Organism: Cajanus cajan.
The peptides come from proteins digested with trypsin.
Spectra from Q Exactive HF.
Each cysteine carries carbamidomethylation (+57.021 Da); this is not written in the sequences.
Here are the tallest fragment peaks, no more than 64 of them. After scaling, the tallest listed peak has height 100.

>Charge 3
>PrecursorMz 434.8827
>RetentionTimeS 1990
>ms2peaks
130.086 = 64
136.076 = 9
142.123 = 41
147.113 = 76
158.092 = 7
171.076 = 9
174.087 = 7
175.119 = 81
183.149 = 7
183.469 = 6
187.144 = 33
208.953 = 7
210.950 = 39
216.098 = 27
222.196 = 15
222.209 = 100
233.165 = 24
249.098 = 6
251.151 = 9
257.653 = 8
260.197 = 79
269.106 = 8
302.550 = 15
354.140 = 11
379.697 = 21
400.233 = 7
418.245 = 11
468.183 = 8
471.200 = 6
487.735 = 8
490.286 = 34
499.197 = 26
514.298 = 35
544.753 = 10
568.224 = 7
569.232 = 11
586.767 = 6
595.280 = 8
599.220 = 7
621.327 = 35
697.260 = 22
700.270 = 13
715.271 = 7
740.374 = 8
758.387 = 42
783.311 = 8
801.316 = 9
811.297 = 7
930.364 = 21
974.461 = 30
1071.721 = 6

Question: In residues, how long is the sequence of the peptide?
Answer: It contains 11 residues.

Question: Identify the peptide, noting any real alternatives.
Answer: ITNSQ[Deamidated]HMTELK, high, 90%

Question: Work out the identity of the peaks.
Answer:
y1-NH3+ 130.086
y1+ 147.113
a2+ 187.144
int TN 216.098
y2+ 260.197
int HM 269.106
int SQ[Deamidated]H 354.140
y6++ 379.697
int NSQ[Deamidated]H 468.183
y8++ 487.735
y4+ 490.286
int Q[Deamidated]HMT 499.197
y9++ 544.753
y10-NH3++ 586.767
y10++ 595.280
y5+ 621.327
y6-H2O+ 740.374
y6+ 758.387
y8+ 974.461

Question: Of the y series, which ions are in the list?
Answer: y1, y2, y4, y5, y6, y8, y9 and y10.

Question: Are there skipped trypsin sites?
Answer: Missed cleavages: none.